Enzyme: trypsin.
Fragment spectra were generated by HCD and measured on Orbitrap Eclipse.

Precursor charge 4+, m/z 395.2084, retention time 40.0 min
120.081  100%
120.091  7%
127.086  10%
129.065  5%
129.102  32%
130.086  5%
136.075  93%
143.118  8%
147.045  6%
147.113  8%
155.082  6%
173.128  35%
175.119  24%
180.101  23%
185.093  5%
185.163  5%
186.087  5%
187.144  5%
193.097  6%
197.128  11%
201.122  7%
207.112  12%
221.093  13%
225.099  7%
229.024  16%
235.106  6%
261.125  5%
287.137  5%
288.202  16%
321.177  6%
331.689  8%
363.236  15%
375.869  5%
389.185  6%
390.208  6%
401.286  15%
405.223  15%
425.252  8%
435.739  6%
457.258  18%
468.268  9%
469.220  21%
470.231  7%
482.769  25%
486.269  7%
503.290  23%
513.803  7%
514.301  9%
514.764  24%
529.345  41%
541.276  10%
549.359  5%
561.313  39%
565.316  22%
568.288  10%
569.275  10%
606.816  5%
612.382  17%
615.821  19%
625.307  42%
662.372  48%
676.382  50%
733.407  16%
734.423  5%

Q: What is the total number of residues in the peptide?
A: Its length is 15 residues.

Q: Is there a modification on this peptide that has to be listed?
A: Nope.

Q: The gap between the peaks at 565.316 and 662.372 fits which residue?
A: The residue mass of proline (P) is 97.053, which matches the gap of 97.056.

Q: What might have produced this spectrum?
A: FSLGTTTHAPPGVHR
Reliability: 0.99

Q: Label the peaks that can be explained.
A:
| m/z | ion |
|---|---|
| 175.119 | y1 |
| 468.268 | y4 |
| 565.316 | y5 |
| 662.372 | y6 |
| 331.689 | y6 2+ |
| 733.407 | y7 |
| 435.739 | y8 2+ |
| 486.269 | y9 2+ |
| 615.821 | y12 2+ |
| 235.106 | b2 |
| 606.816 | y12-H2O 2+ |
| 207.112 | a2 |
| 120.081 | imm(F) |